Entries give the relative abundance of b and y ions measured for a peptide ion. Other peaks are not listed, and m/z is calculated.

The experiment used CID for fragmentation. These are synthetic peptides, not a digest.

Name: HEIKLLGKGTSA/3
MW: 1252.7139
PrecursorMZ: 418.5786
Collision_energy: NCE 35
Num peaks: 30
134.058 1 b2++
177.087 6 y2
232.129 1 y5++
254.648 4 b4++
267.109 32 b2
278.135 1 y3
311.190 62 b5++
317.182 14 y7++
335.156 1 y4
367.732 32 b6++
373.724 26 y8++
380.193 40 b3
396.242 4 b7++
437.771 3 y9++
460.290 4 b8++
463.251 5 y5
488.801 4 b9++
494.314 16 y10++
508.288 40 b4
520.273 100 y6
539.324 18 b10++
558.835 13 y11++
582.840 29 b11++
621.372 10 b5
633.357 54 y7
734.456 2 b6
746.441 10 y8
791.477 1 b7
874.536 1 y9
919.572 1 b8

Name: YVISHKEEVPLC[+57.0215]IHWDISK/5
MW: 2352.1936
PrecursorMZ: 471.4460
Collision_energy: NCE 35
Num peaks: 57
147.113 1 y1
174.118 1 y3++
234.145 2 y2
243.475 5 b6+++
262.470 1 y6+++
263.139 10 b2
286.489 1 b7+++
300.164 1 y7+++
329.503 1 b8+++
347.229 7 y3
353.508 48 y8+++
362.526 36 b9+++
364.708 1 b6++
376.223 1 b3
391.202 1 y9+++
393.201 3 y6++
394.877 41 b10+++
423.553 100 y10+++
429.229 1 b7++
432.571 8 b11+++
449.743 19 y7++
456.576 3 y11+++
462.256 22 y4
463.255 5 b4
485.915 2 b12+++
493.751 2 b8++
523.610 39 b13+++
529.758 53 y8++
542.605 6 y13+++
543.285 29 b9++
569.296 5 b14+++
585.303 7 y14+++
586.300 14 y9++
591.811 19 b10++
630.989 1 y15+++
631.322 1 b15+++
634.826 78 y10++
648.335 12 y5
648.353 12 b11++
660.000 3 y16+++
669.665 1 b16+++
684.361 1 y11++
707.359 1 b17+++
728.369 1 b12++
728.409 1 b6
736.370 1 b18+++
748.882 1 y12++
785.394 1 y6
813.403 1 y13++
857.452 1 b7
877.451 1 y14++
898.478 1 y7
986.494 1 b8
1058.509 1 y8
1060.535 1 b17++
1085.563 1 b9
1182.615 1 b10

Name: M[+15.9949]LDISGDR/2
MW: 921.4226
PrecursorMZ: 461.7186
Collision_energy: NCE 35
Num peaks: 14
175.119 4 y1
261.127 43 b2
290.146 2 y2
331.659 1 y6++
347.167 21 y3
376.154 36 b3
434.199 61 y4
489.238 19 b4
547.283 43 y5
576.270 6 b5
633.291 1 b6
662.310 100 y6
748.318 3 b7
775.394 6 y7

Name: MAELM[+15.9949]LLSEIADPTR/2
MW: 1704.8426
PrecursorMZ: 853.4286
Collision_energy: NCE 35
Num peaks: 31
276.167 1 y2
332.127 3 b3
373.219 100 y3
401.209 1 y7++
445.212 3 b4
488.246 84 y4
501.267 1 y9++
557.809 1 y10++
559.283 44 y5
592.247 8 b5
672.367 34 y6
687.869 9 y12++
705.331 19 b6
752.390 3 y13++
787.908 1 y14++
801.410 30 y7
818.415 45 b7
888.442 81 y8
905.447 12 b8
1001.526 39 y9
1034.490 21 b9
1114.610 25 y10
1147.574 42 b10
1218.611 87 b11
1261.646 13 y11
1333.638 63 b12
1374.730 5 y12
1430.691 1 b13
1503.772 1 y13
1531.738 3 b14
1574.809 1 y14

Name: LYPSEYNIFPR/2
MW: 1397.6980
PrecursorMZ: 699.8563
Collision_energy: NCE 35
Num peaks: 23
272.172 2 y2
277.155 2 b2
374.207 1 b3
405.219 1 y6++
419.240 5 y3
461.239 1 b4
469.740 1 y7++
513.256 1 y8++
532.324 1 y4
561.783 100 y9++
590.282 1 b5
643.314 2 y10++
646.367 1 y5
753.345 1 b6
809.430 3 y6
867.388 1 b7
938.473 1 y7
980.472 3 b8
1025.505 1 y8
1122.558 11 y9
1127.541 1 b9
1224.594 1 b10
1285.621 1 y10

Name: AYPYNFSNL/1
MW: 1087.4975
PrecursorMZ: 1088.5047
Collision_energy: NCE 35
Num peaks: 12
332.160 1 b3
333.177 1 y3
480.245 1 y4
495.224 1 b4
594.288 4 y5
609.267 4 b5
756.335 12 b6
757.352 1 y6
843.367 5 b7
854.404 100 y7
957.410 6 b8
1017.468 1 y8

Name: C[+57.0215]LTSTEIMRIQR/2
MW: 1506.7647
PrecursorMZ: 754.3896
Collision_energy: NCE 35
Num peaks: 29
274.122 19 b2
303.178 4 y2
375.170 27 b3
408.747 12 y6++
416.262 23 y3
462.202 4 b4
473.269 8 y7++
523.792 13 y8++
546.762 7 b9++
563.249 3 b5
567.308 13 y9++
572.363 10 y4
603.305 9 b10++
617.832 30 y10++
667.334 9 b11++
674.374 25 y11++
692.292 20 b6
703.403 18 y5
805.376 7 b7
816.487 31 y6
936.417 4 b8
945.530 9 y7
1046.578 3 y8
1092.518 20 b9
1133.609 8 y9
1205.602 17 b10
1234.657 8 y10
1333.660 100 b11
1347.741 1 y11

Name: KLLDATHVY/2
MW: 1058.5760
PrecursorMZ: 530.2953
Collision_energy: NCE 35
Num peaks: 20
182.081 5 y1
242.186 3 b2
271.171 1 b5++
281.150 14 y2
321.695 1 b6++
355.270 4 b3
390.224 100 b7++
418.208 5 y3
439.758 92 b8++
466.248 1 y8++
470.297 12 b4
519.256 4 y4
541.334 2 b5
590.293 13 y5
642.382 7 b6
705.320 12 y6
779.441 54 b7
818.404 27 y7
878.509 5 b8
931.488 23 y8

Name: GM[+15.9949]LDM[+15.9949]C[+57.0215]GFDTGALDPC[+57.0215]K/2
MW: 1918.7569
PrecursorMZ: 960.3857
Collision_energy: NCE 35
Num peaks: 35
307.143 5 y2
318.148 1 b3
404.196 100 y3
433.175 5 b4
519.223 33 y4
562.258 2 y10++
580.211 5 b5
590.769 1 y11++
632.307 18 y5
670.784 1 y12++
703.344 11 y6
740.241 9 b6
744.302 4 y13++
760.366 26 y7
797.263 6 b7
801.815 3 y14++
858.357 27 y15++
861.413 40 y8
931.875 2 y16++
944.331 14 b8
976.440 29 y9
1059.358 25 b9
1123.509 8 y10
1160.406 8 b10
1180.530 26 y11
1217.427 3 b11
1288.464 10 b12
1340.561 17 y12
1401.548 23 b13
1487.596 12 y13
1516.575 74 b14
1602.623 9 y14
1613.628 1 b15
1715.707 1 y15
1773.659 3 b16

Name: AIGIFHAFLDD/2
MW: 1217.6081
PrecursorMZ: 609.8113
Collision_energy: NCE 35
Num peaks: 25
185.128 3 b2
242.150 3 b3
249.072 17 y2
320.184 1 b6++
355.234 89 b4
359.164 2 y6++
362.156 14 y3
429.237 4 b8++
432.698 1 y7++
485.779 10 b9++
502.302 4 b5
509.224 6 y4
517.751 10 y9++
543.293 100 b10++
574.293 9 y10++
580.261 11 y5
639.361 3 b6
710.398 4 b7
717.320 5 y6
857.467 37 b8
864.389 20 y7
970.551 39 b9
977.473 4 y8
1034.494 35 y9
1085.578 6 b10

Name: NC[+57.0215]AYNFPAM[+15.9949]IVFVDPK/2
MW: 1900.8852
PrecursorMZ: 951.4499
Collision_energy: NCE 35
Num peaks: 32
275.081 3 b2
346.118 10 b3
359.193 10 y3
458.261 3 y4
509.181 7 b4
518.281 1 y9++
605.329 16 y5
623.224 8 b5
640.341 2 y11++
697.363 1 y12++
704.398 7 y6
770.293 32 b6
778.895 3 y13++
814.413 4 y14++
817.482 8 y7
867.345 2 b7
894.428 24 y15++
938.383 2 b8
964.517 2 y8
1035.554 3 y9
1085.418 3 b9
1132.607 100 y10
1198.502 5 b10
1279.676 32 y11
1297.570 11 b11
1393.718 24 y12
1444.639 3 b12
1543.707 15 b13
1556.782 12 y13
1627.819 6 y14
1658.734 20 b14
1755.787 2 b15

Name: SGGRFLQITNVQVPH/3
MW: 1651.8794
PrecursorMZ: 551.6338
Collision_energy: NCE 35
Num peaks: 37
156.077 2 y1
202.082 1 b3
240.632 1 y4++
253.130 17 y2
290.166 3 y5++
309.672 1 b6++
347.188 5 y6++
352.198 25 y3
358.183 2 b4
373.701 18 b7++
397.711 21 y7++
430.243 34 b8++
454.253 16 y8++
480.257 85 y4
480.767 85 b9++
505.252 2 b5
518.283 8 y9++
537.788 19 b10++
579.325 45 y5
587.322 100 b11++
618.336 8 b6
648.359 3 y11++
651.352 48 b12++
693.368 59 y6
700.886 30 b13++
726.410 13 y12++
746.394 27 b7
749.412 6 b14++
783.431 1 y14++
794.416 24 y7
859.478 16 b8
907.500 9 y8
960.526 4 b9
1035.558 1 y9
1074.569 2 b10
1148.642 1 y10
1173.637 1 b11